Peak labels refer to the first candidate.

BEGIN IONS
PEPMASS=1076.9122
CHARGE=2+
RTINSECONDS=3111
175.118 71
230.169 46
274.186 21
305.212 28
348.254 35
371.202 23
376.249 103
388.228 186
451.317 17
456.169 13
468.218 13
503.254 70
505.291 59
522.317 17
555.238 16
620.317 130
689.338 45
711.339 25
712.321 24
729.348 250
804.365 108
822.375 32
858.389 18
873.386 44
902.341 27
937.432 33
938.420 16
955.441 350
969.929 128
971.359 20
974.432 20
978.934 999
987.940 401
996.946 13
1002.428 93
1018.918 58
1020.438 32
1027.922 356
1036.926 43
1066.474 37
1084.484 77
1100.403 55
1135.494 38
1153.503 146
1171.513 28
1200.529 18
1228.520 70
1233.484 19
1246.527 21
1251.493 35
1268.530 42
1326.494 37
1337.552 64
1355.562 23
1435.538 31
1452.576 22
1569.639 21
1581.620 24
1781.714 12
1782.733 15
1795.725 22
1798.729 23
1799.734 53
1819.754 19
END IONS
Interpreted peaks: y1 = 175.118, y2 = 274.186, whole tag = 305.212, a1 = 348.254, y3-NH3 = 371.202, b1 = 376.249, y3 = 388.228, int. PEDN = 456.169, y4 = 503.254, b2 = 505.291, int. PEDNV = 555.238, b3 = 620.317, b4-H3PO4 = 689.338, y6-H2O = 711.339, y6-NH3 = 712.321, y6 = 729.348, b5-H3PO4 = 804.365, y7 = 858.389, b5 = 902.341, y8-H2O = 937.432, y8-NH3 = 938.420, y8 = 955.441, b6-H3PO4 = 971.359, p-H3PO4^2+ = 1027.922, y9-H2O = 1066.474, y9 = 1084.484, b7-H3PO4 = 1100.403, y10-H3PO4 = 1153.503, y11-H3PO4 = 1268.530, b9-H3PO4 = 1326.494, y12-H3PO4 = 1435.538
Proposed sequence: (+304.21)-AEDS(+79.97)DS(+79.97)EPEPEDNVR, probability 0.99
Molecular formula: C74[13C]7H128N20[15N]2O42P2; Monoisotopic mass: 2151.8207 Da; Intensity explained: 50%; Backbone bonds with an ion: 12 of 14; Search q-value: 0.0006; Order not fixed by the main ion series: S4-D5, P10-E11

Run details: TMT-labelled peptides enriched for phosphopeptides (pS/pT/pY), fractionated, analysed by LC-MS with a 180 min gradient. Recorded for this sample: fraction: 1. Proteins were cut into peptides with trypsin. MS2 fragmentation method: HCD.